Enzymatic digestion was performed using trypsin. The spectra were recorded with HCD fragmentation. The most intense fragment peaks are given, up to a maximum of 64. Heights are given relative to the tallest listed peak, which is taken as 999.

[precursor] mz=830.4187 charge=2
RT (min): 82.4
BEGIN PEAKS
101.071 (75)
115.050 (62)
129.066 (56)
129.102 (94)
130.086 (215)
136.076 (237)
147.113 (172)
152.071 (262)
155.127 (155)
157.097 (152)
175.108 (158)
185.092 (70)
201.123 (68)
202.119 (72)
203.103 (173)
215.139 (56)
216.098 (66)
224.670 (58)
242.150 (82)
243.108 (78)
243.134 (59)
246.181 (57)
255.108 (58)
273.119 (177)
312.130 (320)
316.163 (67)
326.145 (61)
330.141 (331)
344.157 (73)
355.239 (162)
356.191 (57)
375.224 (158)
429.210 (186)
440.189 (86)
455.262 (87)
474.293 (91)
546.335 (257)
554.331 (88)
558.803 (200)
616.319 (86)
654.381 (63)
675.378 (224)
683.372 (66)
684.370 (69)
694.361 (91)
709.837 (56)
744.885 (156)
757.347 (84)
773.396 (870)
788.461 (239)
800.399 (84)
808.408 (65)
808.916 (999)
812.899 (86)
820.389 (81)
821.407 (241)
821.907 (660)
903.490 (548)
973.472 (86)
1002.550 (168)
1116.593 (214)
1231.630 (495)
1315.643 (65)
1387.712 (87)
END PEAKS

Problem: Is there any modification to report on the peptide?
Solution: Yes, carbamylation on the N-terminus.

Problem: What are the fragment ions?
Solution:
b1+	115.05
y1-H2O+	129.10
y1-NH3+	130.09
y1+	147.11
int(GV)	157.10
int(LE-CO)	215.14
int(GTG)	216.10
int(LE)	243.13
b3-H2O+	255.11
b3+	273.12
b4-H2O+	312.13
b4+	330.14
b5+	429.21
y5+	546.34
y10++	558.80
y11++	616.32
y6+	675.38
y13++	694.36
y14++	744.89
b8+	757.35
y15++	773.40
y7+	788.46
precursor-H2O++	821.41
precursor-NH3++	821.91
y8+	903.49
y9+	1002.55
y10+	1116.59
y11+	1231.63
y13+	1387.71

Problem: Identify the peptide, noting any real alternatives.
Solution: {"(carb)-AGTGVDNVDLEAATRK": "near certain"}